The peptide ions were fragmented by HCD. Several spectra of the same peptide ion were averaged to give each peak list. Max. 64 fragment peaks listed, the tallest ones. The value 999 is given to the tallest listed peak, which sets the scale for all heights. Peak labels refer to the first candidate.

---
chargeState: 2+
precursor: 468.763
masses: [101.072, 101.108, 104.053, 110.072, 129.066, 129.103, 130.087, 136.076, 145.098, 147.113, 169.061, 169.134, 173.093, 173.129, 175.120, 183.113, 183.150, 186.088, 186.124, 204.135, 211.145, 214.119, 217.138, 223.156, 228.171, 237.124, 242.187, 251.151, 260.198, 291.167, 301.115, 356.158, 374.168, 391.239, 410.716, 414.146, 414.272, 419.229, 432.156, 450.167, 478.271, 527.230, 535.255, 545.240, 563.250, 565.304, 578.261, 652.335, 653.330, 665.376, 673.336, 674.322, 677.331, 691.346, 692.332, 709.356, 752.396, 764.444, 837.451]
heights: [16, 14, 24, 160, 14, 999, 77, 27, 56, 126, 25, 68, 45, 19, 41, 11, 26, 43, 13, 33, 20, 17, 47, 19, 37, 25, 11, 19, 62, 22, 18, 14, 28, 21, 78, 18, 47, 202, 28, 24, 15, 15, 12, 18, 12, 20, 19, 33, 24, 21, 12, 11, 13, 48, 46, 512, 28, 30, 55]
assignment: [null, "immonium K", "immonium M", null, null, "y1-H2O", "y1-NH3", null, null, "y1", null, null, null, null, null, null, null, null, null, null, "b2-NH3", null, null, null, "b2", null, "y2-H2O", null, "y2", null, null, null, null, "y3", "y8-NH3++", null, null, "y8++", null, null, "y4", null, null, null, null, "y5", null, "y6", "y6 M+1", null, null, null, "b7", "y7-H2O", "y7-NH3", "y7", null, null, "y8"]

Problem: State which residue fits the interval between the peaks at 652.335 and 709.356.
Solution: For a gap of 57.021, the match is glycine (G), with residue mass 57.021.

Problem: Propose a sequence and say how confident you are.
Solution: VKGSSSMLK
Confidence: near certain